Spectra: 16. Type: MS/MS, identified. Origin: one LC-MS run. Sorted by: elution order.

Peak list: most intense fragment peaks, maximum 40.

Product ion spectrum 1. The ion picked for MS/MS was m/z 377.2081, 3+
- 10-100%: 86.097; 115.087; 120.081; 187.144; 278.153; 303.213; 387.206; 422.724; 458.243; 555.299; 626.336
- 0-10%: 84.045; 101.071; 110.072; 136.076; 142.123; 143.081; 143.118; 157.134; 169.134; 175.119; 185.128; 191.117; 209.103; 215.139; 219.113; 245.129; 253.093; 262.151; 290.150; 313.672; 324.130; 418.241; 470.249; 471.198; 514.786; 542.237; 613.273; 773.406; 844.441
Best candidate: TIAAFAHDKR (confidence 0.99)
Assignments:
ion	m/z
y1+	175.12
y2+	303.21
y3+	418.24
y4+	555.30
y4++	278.15
y5+	626.34
y5++	313.67
y6+	773.41
y6++	387.21
y7+	844.44
y7++	422.72
y8++	458.24
y9++	514.79
b2+	215.14
a2+	187.14
int AA-CO	115.09
int AA	143.08
int IA-CO	157.13
int IA	185.13
int AF-CO	191.12
int AH	209.10
int AF	219.11
int HD	253.09
int AAF	290.15
int AHD	324.13
int FAHD	471.20
imm L/I	86.10
imm H	110.07
imm F	120.08

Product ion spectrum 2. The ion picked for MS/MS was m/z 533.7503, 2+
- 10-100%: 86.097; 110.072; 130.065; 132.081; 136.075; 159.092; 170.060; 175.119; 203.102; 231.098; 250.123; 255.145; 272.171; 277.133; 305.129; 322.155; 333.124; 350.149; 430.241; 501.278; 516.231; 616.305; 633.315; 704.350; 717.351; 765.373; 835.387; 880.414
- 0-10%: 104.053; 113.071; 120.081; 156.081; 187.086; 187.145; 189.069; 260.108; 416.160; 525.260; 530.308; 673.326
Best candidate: WYTDAGTPR (confidence 0.99)
Assignments:
ion	m/z
y1+	175.12
y2+	272.17
y4+	430.24
y5+	501.28
y6+	616.31
y7+	717.35
y8+	880.41
b2+	350.15
y2-NH3+	255.15
a2+	322.16
imm Y	136.08
imm W	159.09

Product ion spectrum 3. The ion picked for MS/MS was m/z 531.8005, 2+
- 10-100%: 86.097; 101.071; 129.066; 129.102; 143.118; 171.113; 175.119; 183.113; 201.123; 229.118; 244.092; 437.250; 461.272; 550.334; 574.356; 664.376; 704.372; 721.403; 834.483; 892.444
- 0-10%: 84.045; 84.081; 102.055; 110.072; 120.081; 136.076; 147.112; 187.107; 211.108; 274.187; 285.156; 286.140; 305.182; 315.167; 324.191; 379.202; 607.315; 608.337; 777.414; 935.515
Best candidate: EVLGNLYVR (confidence 0.99)
Assignments:
ion	m/z
y1+	175.12
y2+	274.19
y3+	437.25
y4+	550.33
y5+	664.38
y6+	721.40
y7+	834.48
b2+	229.12
y6-NH3+	704.37
b2-H2O+	211.11
b3-H2O+	324.19
b6-H2O+	608.34
a1+	102.06
a2+	201.12
int LG-CO	143.12
int LG	171.11
int LGN	285.16
imm E-H2O	84.05
imm L/I	86.10
imm Y	136.08
Another precursor seems to contribute: GADVFLGVSAK, 2+, precursor 532.29. Ions: b2+ 129.07, y1+ 147.11, b3+ 244.09, y3+ 305.18, y5+ 461.27, y6+ 574.36, y9+ 935.52

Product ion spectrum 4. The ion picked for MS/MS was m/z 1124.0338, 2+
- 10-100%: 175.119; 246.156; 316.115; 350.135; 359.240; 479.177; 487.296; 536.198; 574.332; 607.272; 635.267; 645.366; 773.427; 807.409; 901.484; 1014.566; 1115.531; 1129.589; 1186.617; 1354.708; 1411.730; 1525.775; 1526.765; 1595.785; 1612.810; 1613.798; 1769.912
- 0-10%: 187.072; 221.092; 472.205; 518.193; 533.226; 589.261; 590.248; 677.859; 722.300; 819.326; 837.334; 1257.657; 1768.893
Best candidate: YGEEGVSNGPAGDIQQASQLAR (confidence 0.99)
Assignments:
ion	m/z
y1+	175.12
y2+	246.16
y3+	359.24
y4+	487.30
y5+	574.33
y6+	645.37
y7+	773.43
y8+	901.48
y9+	1014.57
y10+	1129.59
y11+	1186.62
y12+	1257.66
y13+	1354.71
y13++	677.86
y14+	1411.73
y15+	1525.78
y16+	1612.81
y18+	1768.89
b2+	221.09
b3+	350.14
b4+	479.18
b5+	536.20
b6+	635.27
b7+	722.30
y16-NH3+	1595.79
b5-H2O+	518.19
a6+	607.27
p-NH3++	1115.53
int GE	187.07
int GEE	316.12

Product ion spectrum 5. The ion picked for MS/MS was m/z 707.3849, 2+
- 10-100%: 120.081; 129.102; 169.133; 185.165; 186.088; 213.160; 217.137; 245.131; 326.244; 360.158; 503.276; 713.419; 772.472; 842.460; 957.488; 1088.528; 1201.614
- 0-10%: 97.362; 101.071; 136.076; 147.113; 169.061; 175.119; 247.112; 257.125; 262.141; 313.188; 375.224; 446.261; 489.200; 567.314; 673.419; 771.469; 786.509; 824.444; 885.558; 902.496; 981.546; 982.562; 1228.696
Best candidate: LVLMDEPLGALDK (confidence 0.99)
Assignments:
ion	m/z
y1+	147.11
y2+	262.14
y3+	375.22
y4+	446.26
y7+	713.42
y8+	842.46
y9+	957.49
y10+	1088.53
y11+	1201.61
b2+	213.16
b3+	326.24
y1-H2O+	129.10
y8-H2O+	824.44
a2+	185.17
int LM-CO	217.14
int LM	245.13
int LMD	360.16
int LMDE	489.20
int PLGALD	567.31

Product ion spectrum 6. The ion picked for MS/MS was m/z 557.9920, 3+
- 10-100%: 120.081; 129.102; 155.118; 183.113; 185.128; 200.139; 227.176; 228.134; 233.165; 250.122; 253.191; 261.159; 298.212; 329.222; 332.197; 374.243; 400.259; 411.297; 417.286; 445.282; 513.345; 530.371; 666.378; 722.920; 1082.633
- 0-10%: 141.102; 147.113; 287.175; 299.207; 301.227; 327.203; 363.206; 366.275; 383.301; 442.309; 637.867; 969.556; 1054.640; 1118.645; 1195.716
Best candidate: NILGGVIFREPIICK (confidence 0.90)
Assignments:
ion	m/z
y1+	147.11
y2+	250.12
y3+	363.21
y5++	287.18
y9+	1118.65
y11++	637.87
y12++	666.38
y13++	722.92
b2+	228.13
y1-H2O+	129.10
a2+	200.14
int LGGV	327.20
imm F	120.08

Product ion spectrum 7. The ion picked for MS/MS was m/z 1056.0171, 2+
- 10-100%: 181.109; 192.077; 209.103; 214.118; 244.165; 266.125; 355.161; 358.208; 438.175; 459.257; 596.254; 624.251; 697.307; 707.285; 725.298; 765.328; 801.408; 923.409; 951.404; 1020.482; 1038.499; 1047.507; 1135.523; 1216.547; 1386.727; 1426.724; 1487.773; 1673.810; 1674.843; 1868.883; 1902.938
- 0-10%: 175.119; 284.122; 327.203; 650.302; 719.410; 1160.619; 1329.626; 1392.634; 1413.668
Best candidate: AHGGDWTPEALQEFLTNPK (confidence 0.99)
Assignments:
ion	m/z
y2+	244.17
y3+	358.21
y4+	459.26
y6+	719.41
y10+	1160.62
y12+	1386.73
y13+	1487.77
y17+	1902.94
y18++	1020.48
b2+	209.10
b3+	266.13
b5+	438.18
b6+	624.25
b7+	725.30
b9+	951.40
b11+	1135.52
b13+	1392.63
b7-H2O+	707.29
a2+	181.11
a6+	596.25
a7+	697.31
p-NH3++	1047.51

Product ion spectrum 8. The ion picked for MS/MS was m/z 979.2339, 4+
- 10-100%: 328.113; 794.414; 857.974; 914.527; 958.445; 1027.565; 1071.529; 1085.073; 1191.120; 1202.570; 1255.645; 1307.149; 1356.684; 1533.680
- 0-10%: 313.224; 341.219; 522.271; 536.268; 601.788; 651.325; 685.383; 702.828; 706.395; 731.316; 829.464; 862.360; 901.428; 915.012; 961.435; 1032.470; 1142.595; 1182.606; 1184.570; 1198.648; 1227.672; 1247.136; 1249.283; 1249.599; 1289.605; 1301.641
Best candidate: AVGISGKDDDLMVCEPDDPELGFVGRPVEMNVQIIR (confidence 0.90)
Assignments:
ion	m/z
y10+	1198.65
y12++	706.40
y14++	829.46
y15++	857.97
y16++	914.53
y18++	1027.57
y18+++	685.38
y19++	1085.07
y20++	1142.60
y21++	1191.12
y21+++	794.41
y22++	1255.65
y23++	1307.15
y24++	1356.68
b4+	341.22
b10+	958.45
b11+	1071.53
b11++	536.27
b12+	1202.57
b12++	601.79
b13+	1301.64
b13++	651.33
b14++	702.83
b15+	1533.68
y21-NH3++	1182.61
y22-NH3++	1247.14
b12-H2O+	1184.57
a4+	313.22
int PDD	328.11

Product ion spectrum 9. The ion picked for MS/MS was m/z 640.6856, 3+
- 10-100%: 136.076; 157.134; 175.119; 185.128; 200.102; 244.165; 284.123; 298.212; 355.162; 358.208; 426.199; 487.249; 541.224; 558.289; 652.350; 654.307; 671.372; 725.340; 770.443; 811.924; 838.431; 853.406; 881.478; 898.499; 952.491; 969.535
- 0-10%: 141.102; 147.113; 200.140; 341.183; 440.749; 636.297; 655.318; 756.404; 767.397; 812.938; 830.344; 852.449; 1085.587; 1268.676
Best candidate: AILPADAADLAQVLAENPK (confidence 0.99)
Assignments:
ion	m/z
y1+	147.11
y2+	244.17
y3+	358.21
y4+	487.25
y5+	558.29
y6+	671.37
y7+	770.44
y8+	898.50
y9+	969.54
y12+	1268.68
y16++	811.92
b2+	185.13
b3+	298.21
b9+	838.43
y3-NH3+	341.18
y8-NH3+	881.48
y8-H2O++	440.75
a2+	157.13
int AQ	200.10
int PAD	284.12
int PADA	355.16
int PADAA	426.20
int PADAAD	541.22

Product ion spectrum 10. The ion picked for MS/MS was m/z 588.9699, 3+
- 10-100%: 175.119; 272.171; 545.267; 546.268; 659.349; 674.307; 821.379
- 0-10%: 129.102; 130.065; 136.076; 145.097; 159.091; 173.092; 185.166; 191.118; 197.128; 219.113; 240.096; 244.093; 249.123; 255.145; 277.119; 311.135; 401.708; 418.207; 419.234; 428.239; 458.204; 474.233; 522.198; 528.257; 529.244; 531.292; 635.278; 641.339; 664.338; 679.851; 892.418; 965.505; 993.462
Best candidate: QGAAFALLTAFEASDPR (confidence 0.99)
Assignments:
ion	m/z
y1+	175.12
y2+	272.17
y4+	474.23
y5+	545.27
y6+	674.31
y7+	821.38
y8+	892.42
y9+	993.46
b6+	546.27
b7+	659.35
y2-NH3+	255.15
b3-NH3+	240.10
b4-NH3+	311.14
b5-NH3+	458.20
b6-H2O+	528.26
b6-NH3+	529.24
b7-H2O+	641.34
int TA-CO	145.10
int TA	173.09
int AF-CO	191.12
int AF	219.11
int FE-CO	249.12
int FE	277.12

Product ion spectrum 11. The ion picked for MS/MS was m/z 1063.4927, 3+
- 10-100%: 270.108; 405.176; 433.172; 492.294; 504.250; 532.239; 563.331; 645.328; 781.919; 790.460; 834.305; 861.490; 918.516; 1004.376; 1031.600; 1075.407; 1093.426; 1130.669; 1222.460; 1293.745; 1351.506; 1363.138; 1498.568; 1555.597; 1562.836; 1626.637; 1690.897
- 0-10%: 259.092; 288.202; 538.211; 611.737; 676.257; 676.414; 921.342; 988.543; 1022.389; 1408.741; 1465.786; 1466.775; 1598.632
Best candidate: DIHDSCYSTAEEFGAPGDYVIGANIAGFIR (confidence 0.90)
Assignments:
ion	m/z
y2+	288.20
y4+	492.29
y5+	563.33
y6+	676.41
y7+	790.46
y8+	861.49
y9+	918.52
y10+	1031.60
y11+	1130.67
y12+	1293.75
y13+	1408.74
y14+	1465.79
y15+	1562.84
y15++	781.92
y17+	1690.90
b7+	834.31
b8+	921.34
b9+	1022.39
b10+	1093.43
b11+	1222.46
b11++	611.74
b12+	1351.51
b12++	676.26
b13+	1498.57
b14+	1555.60
b15+	1626.64
b9-H2O+	1004.38
b10-H2O+	1075.41
b10-H2O++	538.21
int EE	259.09
int PGD	270.11
int EFGA	405.18
int PGDY	433.17
int PGDYV	532.24
int PGDYVI	645.33

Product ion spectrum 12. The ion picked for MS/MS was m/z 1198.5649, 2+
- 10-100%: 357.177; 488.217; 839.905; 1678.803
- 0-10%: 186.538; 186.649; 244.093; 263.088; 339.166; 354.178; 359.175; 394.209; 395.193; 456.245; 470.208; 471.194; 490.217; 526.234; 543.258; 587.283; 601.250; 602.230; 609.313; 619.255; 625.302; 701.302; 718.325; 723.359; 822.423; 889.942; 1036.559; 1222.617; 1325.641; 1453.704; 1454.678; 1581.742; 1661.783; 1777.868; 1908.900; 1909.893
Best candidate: ENLMMVPGAQCGETLVNTWFR (confidence 0.90)
Assignments:
ion	m/z
y4+	609.31
y5+	723.36
y6+	822.42
y8+	1036.56
y10+	1222.62
y11+	1325.64
y12+	1453.70
y14+	1581.74
y15+	1678.80
y15++	839.91
y16+	1777.87
y17+	1908.90
b2+	244.09
b3+	357.18
b4+	488.22
b5+	619.26
b6+	718.33
y15-NH3+	1661.78
b3-H2O+	339.17
b4-H2O+	470.21
b4-NH3+	471.19
b5-H2O+	601.25
b5-NH3+	602.23
b6-NH3+	701.30
int MM	263.09
int PGAQ	354.18
int NLM	359.18
int NLMM	490.22
y17+ iso1	1909.89

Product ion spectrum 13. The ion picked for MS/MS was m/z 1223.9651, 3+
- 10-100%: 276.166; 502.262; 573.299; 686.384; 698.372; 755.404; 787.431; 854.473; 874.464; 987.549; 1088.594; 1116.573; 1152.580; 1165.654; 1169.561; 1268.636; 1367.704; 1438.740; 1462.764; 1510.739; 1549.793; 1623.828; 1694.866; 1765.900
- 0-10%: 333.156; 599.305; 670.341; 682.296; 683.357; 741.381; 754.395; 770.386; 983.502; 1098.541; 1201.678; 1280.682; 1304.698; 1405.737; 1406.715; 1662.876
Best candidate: ELVEQVDGLDAVVAPIGGGGMISGTCLTLSTLAPETR (confidence 0.90)
Assignments:
ion	m/z
y2+	276.17
y4+	502.26
y5+	573.30
y6+	686.38
y7+	787.43
y8+	874.46
y9+	987.55
y10+	1088.59
y11+	1201.68
y12+	1304.70
y13+	1405.74
y14+	1462.76
y15+	1549.79
y16+	1662.88
y23++	1116.57
b5+	599.31
b6+	698.37
b9+	983.50
b10+	1098.54
b11+	1169.56
b12+	1268.64
b13+	1367.70
b14+	1438.74
Another precursor seems to contribute: NFAAFMAALDDDPTIVPSPLDAR, 2+, precursor 1224.10. Ions: b3+ 333.16, y7+ 755.40, y8+ 854.47, y11+ 1165.65, y12+ 1280.68, y14+ 1510.74, y15+ 1623.83, y16+ 1694.87, y17+ 1765.90

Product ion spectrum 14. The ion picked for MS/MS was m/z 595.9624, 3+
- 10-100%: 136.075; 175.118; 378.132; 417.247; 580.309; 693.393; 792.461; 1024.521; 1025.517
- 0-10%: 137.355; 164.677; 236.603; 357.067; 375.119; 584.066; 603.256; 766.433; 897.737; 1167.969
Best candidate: FDDLSALCEVIYLER (confidence 0.90)
Assignments:
ion	m/z
y1+	175.12
y3+	417.25
y4+	580.31
y5+	693.39
y6+	792.46
y8+	1024.52
b3+	378.13
imm Y	136.08

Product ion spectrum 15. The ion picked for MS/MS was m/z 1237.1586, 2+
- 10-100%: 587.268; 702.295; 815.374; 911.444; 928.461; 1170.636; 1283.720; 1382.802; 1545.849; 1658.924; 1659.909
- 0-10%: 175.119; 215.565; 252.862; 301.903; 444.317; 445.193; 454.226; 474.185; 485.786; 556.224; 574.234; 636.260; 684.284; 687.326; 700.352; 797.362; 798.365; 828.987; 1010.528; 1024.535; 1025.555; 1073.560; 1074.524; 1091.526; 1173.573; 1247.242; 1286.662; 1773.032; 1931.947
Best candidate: DIDTEQLLYVLPDSEAVQAILK (confidence 0.90)
Assignments:
ion	m/z
y4+	444.32
y11+	1170.64
y12+	1283.72
y14+	1545.85
y15+	1658.92
b4+	445.19
b5+	574.23
b6+	702.30
b7+	815.37
b8+	928.46
b9+	1091.53
b5-H2O+	556.22
b6-H2O+	684.28
b7-H2O+	797.36
b10-NH3+	1173.57
b11-NH3+	1286.66
int DTEQ	474.19

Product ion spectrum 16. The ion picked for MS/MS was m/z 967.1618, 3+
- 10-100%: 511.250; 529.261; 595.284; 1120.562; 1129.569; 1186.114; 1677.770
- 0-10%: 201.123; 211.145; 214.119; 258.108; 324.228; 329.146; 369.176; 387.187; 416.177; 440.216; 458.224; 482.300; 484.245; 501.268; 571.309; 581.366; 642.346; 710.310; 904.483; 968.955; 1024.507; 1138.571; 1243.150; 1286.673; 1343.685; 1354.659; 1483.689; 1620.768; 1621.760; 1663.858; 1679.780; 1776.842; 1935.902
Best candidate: AAADSLIPLISAVGHETDTTLIDFASDR (confidence 0.99)
Assignments:
ion	m/z
y5+	595.28
y6+	710.31
y10+	1138.57
y12+	1354.66
y13+	1483.69
y15+	1677.77
y16+	1776.84
y19++	1024.51
y21++	1129.57
y22++	1186.11
y25++	1343.69
b3+	214.12
b4+	329.15
b5+	416.18
b6+	529.26
b7+	642.35
y10-H2O+	1120.56
b6-H2O+	511.25
a6+	501.27
int SL	201.12
int IP	211.15
int AAD	258.11
int LIP	324.23
int ADSL	387.19
int PLISA	482.30
int PLISAV	581.37

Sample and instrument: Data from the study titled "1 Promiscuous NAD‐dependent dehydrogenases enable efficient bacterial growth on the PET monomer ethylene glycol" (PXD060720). The biological source of the sample is Paracoccus denitrificans SD1. The study asks which enzymes let Paracoccus denitrificans grow on the PET monomer ethylene glycol. Label-free whole-cell proteomics compared cells grown on ethylene glycol with cells grown on glyoxylate, and also profiled laboratory-evolved strains grown on ethylene glycol. Experimental condition: material: cells. The digest was prepared with trypsin. For these measurements the instrument was Orbitrap Exploris 480 and fragmentation was done by HCD.